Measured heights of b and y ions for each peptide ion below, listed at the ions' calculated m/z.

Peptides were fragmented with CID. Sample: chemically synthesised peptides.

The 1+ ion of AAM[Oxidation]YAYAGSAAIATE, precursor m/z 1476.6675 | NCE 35
peak 453.1802 I=10 [b4]
peak 524.2173 I=20 [b5]
peak 687.2807 I=50 [b6]
peak 719.3570 I=20 [y8]
peak 758.3178 I=100 [b7]
peak 790.3941 I=40 [y9]
peak 815.3392 I=60 [b8]
peak 902.3713 I=90 [b9]
peak 953.4575 I=40 [y10]
peak 973.4084 I=200 [b10]
peak 1024.4945 I=20 [y11]
peak 1044.4456 I=560 [b11]
peak 1157.5295 I=1000 [b12]
peak 1187.5579 I=30 [y12]
peak 1228.5667 I=570 [b13]
peak 1329.6144 I=370 [b14]
peak 1334.5933 I=20 [y13]

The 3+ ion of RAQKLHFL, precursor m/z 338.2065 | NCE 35
peak 132.1019 I=56 [y1]
peak 228.1455 I=67 [b2]
peak 265.1603 I=22 [y4++]
peak 279.1703 I=167 [y2]
peak 299.1952 I=22 [b5++]
peak 356.2041 I=67 [b3]
peak 367.7246 I=1000 [b6++]
peak 416.2292 I=33 [y3]
peak 441.2589 I=800 [b7++]
peak 484.2990 I=33 [b4]
peak 529.3133 I=56 [y4]
peak 597.3831 I=11 [b5]
peak 657.4083 I=11 [y5]

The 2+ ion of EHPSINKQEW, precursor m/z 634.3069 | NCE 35
peak 205.0972 I=50 [y1]
peak 267.1088 I=260 [b2]
peak 334.1397 I=30 [y2]
peak 364.1616 I=10 [b3]
peak 403.7114 I=10 [b7++]
peak 451.1936 I=20 [b4]
peak 462.1983 I=20 [y3]
peak 467.7407 I=30 [b8++]
peak 501.2562 I=170 [y8++]
peak 532.2620 I=270 [b9++]
peak 564.2776 I=20 [b5]
peak 569.7856 I=70 [y9++]
peak 590.2933 I=60 [y4]
peak 678.3206 I=60 [b6]
peak 704.3362 I=90 [y5]
peak 806.4155 I=50 [b7]
peak 817.4203 I=30 [y6]
peak 904.4523 I=30 [y7]
peak 934.4741 I=70 [b8]
peak 1001.5051 I=1000 [y8]
peak 1063.5167 I=50 [b9]

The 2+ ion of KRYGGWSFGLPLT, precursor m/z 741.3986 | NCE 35
peak 285.2033 I=10 [b2]
peak 330.2024 I=240 [y3]
peak 443.2864 I=20 [y4]
peak 500.3079 I=10 [y5]
peak 520.2590 I=10 [b9++]
peak 562.3096 I=10 [b5]
peak 576.8011 I=90 [b10++]
peak 625.3275 I=250 [b11++]
peak 647.3763 I=20 [y6]
peak 677.3511 I=10 [y12++]
peak 681.8695 I=410 [b12++]
peak 748.3889 I=50 [b6]
peak 835.4210 I=50 [b7]
peak 982.4894 I=100 [b8]
peak 1039.5109 I=50 [b9]
peak 1152.5948 I=1000 [b10]
peak 1197.5939 I=20 [y11]
peak 1353.6949 I=30 [y12]

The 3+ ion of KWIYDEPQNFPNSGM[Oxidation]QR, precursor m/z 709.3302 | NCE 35
peak 303.1775 I=10 [y2]
peak 315.1815 I=30 [b2]
peak 403.1847 I=290 [y7++]
peak 428.2656 I=40 [b3]
peak 450.2129 I=20 [y3]
peak 466.7292 I=20 [b7++]
peak 476.7189 I=100 [y8++]
peak 507.2344 I=40 [y4]
peak 530.7585 I=40 [b8++]
peak 533.7404 I=50 [y9++]
peak 587.7800 I=200 [b9++]
peak 591.3289 I=40 [b4]
peak 594.2664 I=80 [y5]
peak 597.7697 I=20 [y10++]
peak 646.2960 I=180 [y11++]
peak 661.3142 I=1000 [b10++]
peak 766.8621 I=50 [b12++]
peak 768.3308 I=40 [y13++]
peak 805.3621 I=850 [y7]
peak 810.3781 I=40 [b13++]
peak 835.3985 I=140 [b6]
peak 838.8888 I=20 [b14++]
peak 849.8625 I=40 [y14++]
peak 906.4045 I=30 [y15++]
peak 912.4065 I=20 [b15++]
peak 932.4512 I=30 [b7]
peak 952.4305 I=60 [y8]
peak 976.4358 I=50 [b16++]
peak 999.4442 I=30 [y16++]
peak 1060.5098 I=50 [b8]
peak 1066.4735 I=40 [y9]
peak 1174.5527 I=70 [b9]
peak 1321.6212 I=80 [b10]

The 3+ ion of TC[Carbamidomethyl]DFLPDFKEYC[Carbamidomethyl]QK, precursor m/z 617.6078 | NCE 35
peak 262.0856 I=60 [b2]
peak 377.1125 I=40 [b3]
peak 501.7393 I=190 [y7++]
peak 524.1810 I=20 [b4]
peak 598.2654 I=30 [y4]
peak 607.7792 I=110 [y9++]
peak 637.2650 I=50 [b5]
peak 664.3212 I=110 [y10++]
peak 727.3079 I=40 [y5]
peak 737.8554 I=210 [y11++]
peak 795.3689 I=1000 [y12++]
peak 849.3447 I=30 [b7]
peak 875.3842 I=60 [y13++]
peak 1214.5510 I=20 [y9]

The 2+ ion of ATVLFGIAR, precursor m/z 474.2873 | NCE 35
peak 173.0921 I=70 [b2]
peak 175.1190 I=40 [y1]
peak 246.1561 I=140 [y2]
peak 272.1605 I=140 [b3]
peak 338.7107 I=10 [y6++]
peak 359.2401 I=110 [y3]
peak 385.2445 I=480 [b4]
peak 388.2449 I=280 [y7++]
peak 416.2616 I=840 [y4]
peak 438.7687 I=30 [y8++]
peak 532.3130 I=370 [b5]
peak 563.3300 I=1000 [y5]
peak 589.3344 I=70 [b6]
peak 676.4141 I=510 [y6]
peak 702.4185 I=100 [b7]
peak 773.4556 I=40 [b8]
peak 775.4825 I=310 [y7]

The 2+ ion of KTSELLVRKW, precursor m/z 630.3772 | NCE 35
peak 205.0972 I=40 [y1]
peak 230.1499 I=30 [b2]
peak 317.1819 I=10 [b3]
peak 333.1921 I=80 [y2]
peak 407.7685 I=50 [y6++]
peak 446.2245 I=60 [b4]
peak 464.2847 I=80 [b8++]
peak 472.2898 I=40 [y7++]
peak 489.2932 I=180 [y3]
peak 515.8058 I=180 [y8++]
peak 528.3322 I=1000 [b9++]
peak 559.3086 I=120 [b5]
peak 566.3297 I=570 [y9++]
peak 588.3616 I=280 [y4]
peak 672.3926 I=70 [b6]
peak 701.4457 I=260 [y5]
peak 771.4611 I=100 [b7]
peak 814.5298 I=240 [y6]
peak 927.5622 I=210 [b8]
peak 943.5724 I=90 [y7]
peak 1030.6044 I=300 [y8]
peak 1055.6571 I=30 [b9]
peak 1131.6521 I=220 [y9]